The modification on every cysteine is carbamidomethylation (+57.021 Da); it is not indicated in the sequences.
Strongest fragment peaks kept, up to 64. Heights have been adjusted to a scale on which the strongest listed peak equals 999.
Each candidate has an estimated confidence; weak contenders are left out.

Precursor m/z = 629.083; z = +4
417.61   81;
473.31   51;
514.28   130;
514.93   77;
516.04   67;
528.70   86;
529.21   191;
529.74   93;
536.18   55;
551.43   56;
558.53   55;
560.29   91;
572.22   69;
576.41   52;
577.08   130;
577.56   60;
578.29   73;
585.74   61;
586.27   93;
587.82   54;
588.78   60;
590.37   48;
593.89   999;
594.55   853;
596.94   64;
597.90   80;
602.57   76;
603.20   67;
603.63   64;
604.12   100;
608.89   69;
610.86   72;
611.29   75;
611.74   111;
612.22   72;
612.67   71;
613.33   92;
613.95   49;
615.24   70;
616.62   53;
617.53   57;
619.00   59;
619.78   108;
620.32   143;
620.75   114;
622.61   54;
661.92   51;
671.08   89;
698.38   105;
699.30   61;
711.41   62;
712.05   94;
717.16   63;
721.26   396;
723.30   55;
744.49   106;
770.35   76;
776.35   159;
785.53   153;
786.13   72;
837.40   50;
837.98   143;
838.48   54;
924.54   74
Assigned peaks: 529.21 y4, 723.30 y6, 577.08 b6, 721.26 b15-H2O(2+)
Leading candidate: TSDDTGAVVVFTAPPGFKPPEPKR
Estimated confidence: 90%
Calculated monoisotopic mass: 2512.2962 Da; Matched intensity: 11%; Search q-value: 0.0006; Order not shown by the fragments: T1-G6, A7-K18, E21-R24

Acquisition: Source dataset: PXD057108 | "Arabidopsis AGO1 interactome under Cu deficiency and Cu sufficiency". Sample: Arabidopsis thaliana. Recorded for this sample: strain: Col-0; material: seedlings; time: 12 days growth; extract: Strep-Tactin affinity purification of TST-AGO1 complexes. Digest: trypsin. Data were collected with CID fragmentation on Orbitrap Fusion. MS2 resolution: low (0.5 m/z tolerance).